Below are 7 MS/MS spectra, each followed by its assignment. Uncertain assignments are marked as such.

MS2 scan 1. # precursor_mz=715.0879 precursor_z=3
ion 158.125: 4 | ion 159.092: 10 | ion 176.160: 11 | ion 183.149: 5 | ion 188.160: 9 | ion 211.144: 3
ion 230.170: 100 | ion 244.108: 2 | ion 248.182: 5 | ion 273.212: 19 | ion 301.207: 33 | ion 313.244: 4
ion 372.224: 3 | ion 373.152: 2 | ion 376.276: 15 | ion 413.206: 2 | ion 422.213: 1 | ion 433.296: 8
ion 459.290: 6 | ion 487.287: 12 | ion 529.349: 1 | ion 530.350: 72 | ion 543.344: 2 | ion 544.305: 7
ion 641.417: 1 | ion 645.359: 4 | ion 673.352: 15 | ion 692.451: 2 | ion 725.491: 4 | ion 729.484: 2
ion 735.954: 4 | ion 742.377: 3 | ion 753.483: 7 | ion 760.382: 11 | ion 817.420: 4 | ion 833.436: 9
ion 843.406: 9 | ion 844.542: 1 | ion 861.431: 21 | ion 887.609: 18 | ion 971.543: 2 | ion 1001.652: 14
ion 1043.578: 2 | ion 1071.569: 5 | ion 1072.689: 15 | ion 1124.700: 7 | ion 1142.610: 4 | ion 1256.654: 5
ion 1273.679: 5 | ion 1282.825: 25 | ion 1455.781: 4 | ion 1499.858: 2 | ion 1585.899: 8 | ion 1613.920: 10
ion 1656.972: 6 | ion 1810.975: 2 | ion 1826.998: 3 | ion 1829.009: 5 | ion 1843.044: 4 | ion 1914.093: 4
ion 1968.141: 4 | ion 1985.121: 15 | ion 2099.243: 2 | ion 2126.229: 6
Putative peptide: [TMT6plex]-AWGESTPLANK[TMT6plex]PGK[TMT6plex]
Reliability: very strong, 99%
Mass error: +0.6 ppm
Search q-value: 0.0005
Protein's organism: Homo sapiens
Measured neutral mass: 2142.242 Da
Residues whose order the peaks leave open: P7-L8
Annotation: 376.276 [y1], 433.296 [y2], 530.350 [y3], 887.609 [y4], 1001.652 [y5], 1072.689 [y6], 1282.825 [y8], 735.954 [y10++], 1656.972 [y12], 1843.044 [y13], 301.207 [b1], 487.287 [b2], 544.305 [b3], 673.352 [b4], 760.382 [b5], 861.431 [b6], 1071.569 [b8], 1142.610 [b9], 1256.654 [b10], 1613.920 [b11], 742.377 [b5-H2O], 273.212 [a1], 459.290 [a2], 645.359 [a4], 833.436 [a6], 1043.578 [a8], 183.149 [int(PL-CO)], 211.144 [int(PL)], 244.108 [int(WG)], 373.152 [int(WGE)], 543.344 [int(ANK[TMT6plex])], 753.483 [int(PLANK[TMT6plex])], 159.092 [immonium W], 230.170 [intact tag]

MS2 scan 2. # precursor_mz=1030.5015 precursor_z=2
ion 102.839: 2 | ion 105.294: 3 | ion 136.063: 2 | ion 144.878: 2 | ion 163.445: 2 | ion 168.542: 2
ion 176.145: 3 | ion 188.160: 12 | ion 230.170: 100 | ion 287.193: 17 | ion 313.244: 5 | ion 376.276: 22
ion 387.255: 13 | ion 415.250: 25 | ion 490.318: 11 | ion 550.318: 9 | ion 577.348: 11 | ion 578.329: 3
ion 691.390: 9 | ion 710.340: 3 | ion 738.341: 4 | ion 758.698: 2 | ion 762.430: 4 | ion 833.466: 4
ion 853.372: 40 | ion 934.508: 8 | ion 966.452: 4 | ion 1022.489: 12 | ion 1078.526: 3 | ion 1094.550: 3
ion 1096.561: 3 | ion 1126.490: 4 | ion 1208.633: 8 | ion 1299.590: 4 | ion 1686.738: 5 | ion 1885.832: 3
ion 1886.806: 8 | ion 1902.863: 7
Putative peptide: [TMT6plex]-GQYC[Carbamidomethyl]DIC[Carbamidomethyl]TAANSNK[TMT6plex]
Reliability: very strong, 99%
Mass error: +0.8 ppm
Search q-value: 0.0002
Protein's organism: Homo sapiens
Measured neutral mass: 2058.988 Da
Residues whose order the peaks leave open: Y3-C4
Annotation: 376.276 [y1], 490.318 [y2], 577.348 [y3], 691.390 [y4], 762.430 [y5], 833.466 [y6], 934.508 [y7], 1094.550 [y8], 287.193 [b1], 415.250 [b2], 738.341 [b4], 853.372 [b5], 966.452 [b6], 1126.490 [b7], 387.255 [a2], 550.318 [a3], 230.170 [intact tag]

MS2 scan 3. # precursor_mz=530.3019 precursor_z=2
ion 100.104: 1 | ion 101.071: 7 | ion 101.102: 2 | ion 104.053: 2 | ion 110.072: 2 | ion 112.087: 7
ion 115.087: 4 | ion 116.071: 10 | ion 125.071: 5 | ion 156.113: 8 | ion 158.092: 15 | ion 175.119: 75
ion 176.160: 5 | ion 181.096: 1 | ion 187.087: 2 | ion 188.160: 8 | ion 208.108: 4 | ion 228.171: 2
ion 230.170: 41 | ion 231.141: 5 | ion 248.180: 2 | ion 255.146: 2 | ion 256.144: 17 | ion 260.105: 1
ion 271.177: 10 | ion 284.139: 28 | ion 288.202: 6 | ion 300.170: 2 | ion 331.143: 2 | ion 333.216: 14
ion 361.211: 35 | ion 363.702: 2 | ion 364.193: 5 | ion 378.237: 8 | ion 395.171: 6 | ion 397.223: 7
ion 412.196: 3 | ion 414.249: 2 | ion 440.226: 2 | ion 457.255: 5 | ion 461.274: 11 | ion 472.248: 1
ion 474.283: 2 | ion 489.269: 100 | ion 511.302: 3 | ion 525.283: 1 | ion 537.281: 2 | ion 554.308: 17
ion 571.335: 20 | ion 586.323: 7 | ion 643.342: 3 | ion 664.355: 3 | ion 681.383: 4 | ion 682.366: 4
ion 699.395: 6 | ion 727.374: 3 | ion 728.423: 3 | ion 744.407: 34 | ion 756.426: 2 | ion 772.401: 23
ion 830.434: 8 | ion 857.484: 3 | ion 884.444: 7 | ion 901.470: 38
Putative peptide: [TMT6plex]-MAGPWLR
Reliability: moderate, 70%
Measured neutral mass: 1058.589 Da
Annotation: 175.119 [y1], 288.202 [y2], 474.283 [y3], 571.335 [y4], 699.395 [y6], 361.211 [b1], 489.269 [b3], 586.323 [b4], 772.401 [b5], 158.092 [y1-NH3], 271.177 [y2-NH3], 457.255 [y3-NH3], 554.308 [y4-NH3], 682.366 [y6-NH3], 333.216 [a1], 461.274 [a3], 744.407 [a5], 256.144 [int(PW-CO)], 284.139 [int(PW)], 300.170 [int(WL)], 397.223 [int(PWL)], 412.196 [int(AGPW)], 104.053 [immonium M], 112.087 [immonium R-NH3], 230.170 [intact tag]

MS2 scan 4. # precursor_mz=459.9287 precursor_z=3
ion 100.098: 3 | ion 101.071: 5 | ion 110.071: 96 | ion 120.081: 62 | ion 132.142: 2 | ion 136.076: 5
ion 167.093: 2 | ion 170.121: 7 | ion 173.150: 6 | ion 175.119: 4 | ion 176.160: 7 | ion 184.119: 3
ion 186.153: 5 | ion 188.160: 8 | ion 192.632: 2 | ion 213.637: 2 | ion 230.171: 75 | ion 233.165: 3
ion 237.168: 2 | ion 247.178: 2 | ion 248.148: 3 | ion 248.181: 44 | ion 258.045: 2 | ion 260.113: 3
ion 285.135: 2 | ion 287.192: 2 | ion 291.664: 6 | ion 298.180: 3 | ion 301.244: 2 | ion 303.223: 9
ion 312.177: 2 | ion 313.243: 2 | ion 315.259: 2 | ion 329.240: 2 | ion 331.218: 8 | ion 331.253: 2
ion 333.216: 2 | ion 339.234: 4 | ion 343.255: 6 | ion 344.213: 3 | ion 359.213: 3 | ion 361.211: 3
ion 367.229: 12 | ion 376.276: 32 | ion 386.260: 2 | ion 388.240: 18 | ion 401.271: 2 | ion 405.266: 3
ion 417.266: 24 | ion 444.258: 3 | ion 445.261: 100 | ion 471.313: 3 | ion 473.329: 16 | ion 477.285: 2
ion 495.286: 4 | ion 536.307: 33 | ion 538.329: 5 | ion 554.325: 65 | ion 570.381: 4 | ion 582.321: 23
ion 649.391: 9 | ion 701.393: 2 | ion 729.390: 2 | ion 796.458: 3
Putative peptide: [TMT6plex]-TGGHFIC[Carbamidomethyl]K[TMT6plex]
Reliability: very strong, 99%
Mass error: +0.2 ppm
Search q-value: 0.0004
Protein's organism: Homo sapiens
Measured neutral mass: 1376.764 Da
Residues whose order the peaks leave open: none
Annotation: 376.276 [y1], 536.307 [y2], 649.391 [y3], 796.458 [y4], 331.218 [b1], 388.240 [b2], 445.261 [b3], 582.321 [b4], 291.664 [b4++], 729.390 [b5], 303.223 [a1], 417.266 [a3], 554.325 [a4], 701.393 [a5], 285.135 [int(HF)], 110.071 [immonium H], 120.081 [immonium F], 230.171 [intact tag]

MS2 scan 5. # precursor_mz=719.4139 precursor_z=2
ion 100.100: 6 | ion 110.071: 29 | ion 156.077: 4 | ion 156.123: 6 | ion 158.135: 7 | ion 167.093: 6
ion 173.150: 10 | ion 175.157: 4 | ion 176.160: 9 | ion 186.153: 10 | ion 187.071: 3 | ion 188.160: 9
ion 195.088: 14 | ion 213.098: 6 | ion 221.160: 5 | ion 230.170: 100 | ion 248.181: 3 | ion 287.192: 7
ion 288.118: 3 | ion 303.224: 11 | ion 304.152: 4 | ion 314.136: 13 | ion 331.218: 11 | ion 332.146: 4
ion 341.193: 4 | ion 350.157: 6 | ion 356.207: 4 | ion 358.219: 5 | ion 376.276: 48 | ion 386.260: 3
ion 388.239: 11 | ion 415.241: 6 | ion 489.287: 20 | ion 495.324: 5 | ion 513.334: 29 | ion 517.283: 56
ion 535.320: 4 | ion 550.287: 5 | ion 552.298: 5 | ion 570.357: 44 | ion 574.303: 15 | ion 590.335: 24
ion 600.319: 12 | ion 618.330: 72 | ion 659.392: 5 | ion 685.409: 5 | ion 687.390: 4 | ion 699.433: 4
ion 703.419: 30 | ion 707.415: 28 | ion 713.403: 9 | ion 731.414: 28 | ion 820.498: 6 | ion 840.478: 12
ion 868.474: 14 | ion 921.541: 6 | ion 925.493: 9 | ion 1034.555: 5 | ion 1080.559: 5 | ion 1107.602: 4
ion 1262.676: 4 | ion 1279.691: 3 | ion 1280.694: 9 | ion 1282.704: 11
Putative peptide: [TMT6plex]-TGETIHGHK[TMT6plex]
Reliability: very strong, 99%
Mass error: -0.6 ppm
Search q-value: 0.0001
Protein's organism: Homo sapiens
Measured neutral mass: 1436.813 Da
Residues whose order the peaks leave open: none
Annotation: 376.276 [y1], 513.334 [y2], 570.357 [y3], 707.415 [y4], 820.498 [y5], 921.541 [y6], 1107.602 [y8], 331.218 [b1], 388.239 [b2], 517.283 [b3], 618.330 [b4], 731.414 [b5], 868.474 [b6], 925.493 [b7], 495.324 [y2-H2O], 600.319 [b4-H2O], 713.403 [b5-H2O], 303.224 [a1], 489.287 [a3], 590.335 [a4], 703.419 [a5], 840.478 [a6], 167.093 [int(HG-CO)], 187.071 [int(GE)], 195.088 [int(HG)], 288.118 [int(GET)], 332.146 [int(HGH)], 110.071 [immonium H], 230.170 [intact tag]

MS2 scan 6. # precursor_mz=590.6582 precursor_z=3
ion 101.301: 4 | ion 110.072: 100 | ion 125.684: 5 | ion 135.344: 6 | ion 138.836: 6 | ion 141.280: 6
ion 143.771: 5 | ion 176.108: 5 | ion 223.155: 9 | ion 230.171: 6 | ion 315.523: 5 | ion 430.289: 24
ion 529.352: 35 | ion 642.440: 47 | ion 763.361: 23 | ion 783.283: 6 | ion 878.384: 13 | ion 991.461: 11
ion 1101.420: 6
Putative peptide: [TMT6plex]-TVVLHIDGLDDTSR
Reliability: strong, 90%
Mass error: +0.3 ppm
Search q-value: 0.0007
Protein's organism: Homo sapiens
Measured neutral mass: 1768.953 Da
Residues whose order the peaks leave open: T1-V2, G8-R14
Annotation: 763.361 [y7], 878.384 [y8], 991.461 [y9], 430.289 [b2], 529.352 [b3], 642.440 [b4], 110.072 [immonium H], 230.171 [intact tag]

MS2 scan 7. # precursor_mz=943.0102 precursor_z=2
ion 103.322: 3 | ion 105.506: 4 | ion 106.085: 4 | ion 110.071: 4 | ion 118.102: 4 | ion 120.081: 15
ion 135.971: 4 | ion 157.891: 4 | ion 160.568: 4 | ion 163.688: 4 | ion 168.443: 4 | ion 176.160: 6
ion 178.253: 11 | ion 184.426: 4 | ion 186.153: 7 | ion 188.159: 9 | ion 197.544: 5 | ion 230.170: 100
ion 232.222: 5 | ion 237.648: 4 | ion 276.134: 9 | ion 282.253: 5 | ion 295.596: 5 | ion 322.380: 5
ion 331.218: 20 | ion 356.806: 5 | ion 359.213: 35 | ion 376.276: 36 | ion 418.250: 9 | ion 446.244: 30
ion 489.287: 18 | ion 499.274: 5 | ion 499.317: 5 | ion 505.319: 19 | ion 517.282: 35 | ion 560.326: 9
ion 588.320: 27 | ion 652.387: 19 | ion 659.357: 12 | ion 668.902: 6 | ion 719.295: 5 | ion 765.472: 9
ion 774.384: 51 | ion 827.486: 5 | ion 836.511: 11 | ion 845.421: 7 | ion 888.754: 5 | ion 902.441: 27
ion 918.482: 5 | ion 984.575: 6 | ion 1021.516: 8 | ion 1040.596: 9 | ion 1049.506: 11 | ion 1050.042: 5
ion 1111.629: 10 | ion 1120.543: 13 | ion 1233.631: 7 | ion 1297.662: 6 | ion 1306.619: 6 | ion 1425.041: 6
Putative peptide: [TMT6plex]-ESAAADAGFALFEK[TMT6plex]
Reliability: very strong, 99%
Mass error: +1.3 ppm
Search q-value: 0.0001
Protein's organism: Homo sapiens
Measured neutral mass: 1884.006 Da
Residues whose order the peaks leave open: none
Annotation: 376.276 [y1], 505.319 [y2], 652.387 [y3], 765.472 [y4], 836.511 [y5], 1040.596 [y7], 1111.629 [y8], 359.213 [b1], 446.244 [b2], 517.282 [b3], 588.320 [b4], 659.357 [b5], 774.384 [b6], 845.421 [b7], 902.441 [b8], 1049.506 [b9], 1120.543 [b10], 1233.631 [b11], 499.274 [b3-H2O], 331.218 [a1], 418.250 [a2], 489.287 [a3], 560.326 [a4], 1021.516 [a9], 276.134 [int(AGF)], 120.081 [immonium F], 230.170 [intact tag]

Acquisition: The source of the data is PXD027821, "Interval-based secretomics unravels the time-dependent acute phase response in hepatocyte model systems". The sample was prepared from Homo sapiens. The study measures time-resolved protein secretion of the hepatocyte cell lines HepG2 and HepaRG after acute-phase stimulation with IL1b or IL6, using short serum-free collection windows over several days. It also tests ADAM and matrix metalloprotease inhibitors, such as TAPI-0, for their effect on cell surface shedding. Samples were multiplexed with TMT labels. Protein cleavage by trypsin. The spectra were recorded on Q Exactive.